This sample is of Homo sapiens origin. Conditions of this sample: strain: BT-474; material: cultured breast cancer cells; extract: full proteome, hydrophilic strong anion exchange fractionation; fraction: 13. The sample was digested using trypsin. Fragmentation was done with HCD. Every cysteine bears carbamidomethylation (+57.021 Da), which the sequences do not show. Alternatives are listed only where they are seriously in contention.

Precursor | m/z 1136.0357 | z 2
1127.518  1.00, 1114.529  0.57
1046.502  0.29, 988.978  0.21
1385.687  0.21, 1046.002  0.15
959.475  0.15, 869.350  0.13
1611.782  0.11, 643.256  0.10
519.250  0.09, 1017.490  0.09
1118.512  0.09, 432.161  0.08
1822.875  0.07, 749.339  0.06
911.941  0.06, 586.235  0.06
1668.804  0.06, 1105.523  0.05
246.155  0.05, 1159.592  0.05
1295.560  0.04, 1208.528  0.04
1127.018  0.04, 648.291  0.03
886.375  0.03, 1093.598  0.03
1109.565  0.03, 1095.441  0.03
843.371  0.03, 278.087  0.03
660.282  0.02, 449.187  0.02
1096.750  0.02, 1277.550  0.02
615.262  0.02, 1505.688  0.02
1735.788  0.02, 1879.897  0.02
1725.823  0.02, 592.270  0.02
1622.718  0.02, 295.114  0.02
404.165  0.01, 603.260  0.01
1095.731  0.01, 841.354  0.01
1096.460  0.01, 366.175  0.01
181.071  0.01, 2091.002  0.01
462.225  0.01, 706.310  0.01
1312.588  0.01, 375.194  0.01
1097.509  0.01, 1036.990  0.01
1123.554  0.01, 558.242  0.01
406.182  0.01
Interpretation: (carb)-HGGPGPGGPEPELSPITEGSEAR
Confidence: 99%
Competing matches: none found
Mods: carbamylation on the N-terminus | Calculated mass: 2270.0564 Da | Precursor mass error: +0.2 ppm | Matched intensity: 65% | Backbone bonds with an ion: 18 of 22
What each peak is: b_1 = 181.071, y_2 = 246.155, b_3 = 295.114, int. PGPGG = 366.175, y_3 = 375.194, b_5 = 449.187, y_4 = 462.225, y_5 = 519.250, b_7 = 603.260, y_6 = 648.291, b_8 = 660.282, y_7 = 749.339, b_10 = 886.375, y_18++ = 911.941, y_9 = 959.475, y_20++ = 988.978, y_21++ = 1017.490, y_22-H2O++ = 1036.990, y_22++ = 1046.002, y_10 = 1046.502, parent-H2O++ = 1127.018, parent-NH3++ = 1127.518, y_11 = 1159.592, b_14 = 1312.588, y_13 = 1385.687, y_15 = 1611.782, y_16 = 1668.804, y_17 = 1725.823, y_18 = 1822.875, y_19 = 1879.897, y_22 = 2091.002